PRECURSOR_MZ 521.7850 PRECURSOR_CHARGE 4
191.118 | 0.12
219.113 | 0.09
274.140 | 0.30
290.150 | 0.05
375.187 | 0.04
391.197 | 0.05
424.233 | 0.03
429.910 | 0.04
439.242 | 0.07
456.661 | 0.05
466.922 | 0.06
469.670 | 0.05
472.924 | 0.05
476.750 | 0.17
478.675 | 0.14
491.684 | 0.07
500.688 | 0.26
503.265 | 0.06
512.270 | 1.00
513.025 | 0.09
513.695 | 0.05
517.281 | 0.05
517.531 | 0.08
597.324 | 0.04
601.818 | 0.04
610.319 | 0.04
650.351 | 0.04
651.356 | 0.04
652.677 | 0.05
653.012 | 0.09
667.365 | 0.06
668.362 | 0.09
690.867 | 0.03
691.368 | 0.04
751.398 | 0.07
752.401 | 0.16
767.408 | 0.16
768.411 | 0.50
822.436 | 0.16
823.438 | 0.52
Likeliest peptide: KASAVTELHHQLTASKLSY (0.90)
PTMs: none | Matched intensity: 15% | Bond coverage: 5 of 18 | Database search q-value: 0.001 | Protein: Fe-assimilating protein 1 (h43, Q9LD42) | Taxon: Chlamydomonas reinhardtii
Annotation: 439.242 -> b_12+++ | 472.924 -> b_13+++ | 517.281 -> parent-H2O++++ | 517.531 -> parent-NH3++++ | 597.324 -> y_5+ | 601.818 -> b_11++ | 650.351 -> y_6-H2O+ | 652.677 -> y_18+++ | 653.012 -> y_18+++ M+1 | 668.362 -> y_6+ | 690.867 -> y_12-NH3++ | 691.368 -> y_12-NH3++ M+1 | 751.398 -> y_7-H2O+

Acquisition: Derived from Chlamydomonas reinhardtii. The digesting enzyme was chymotrypsin. How were the spectra acquired? On Orbitrap Fusion Lumos, using CID.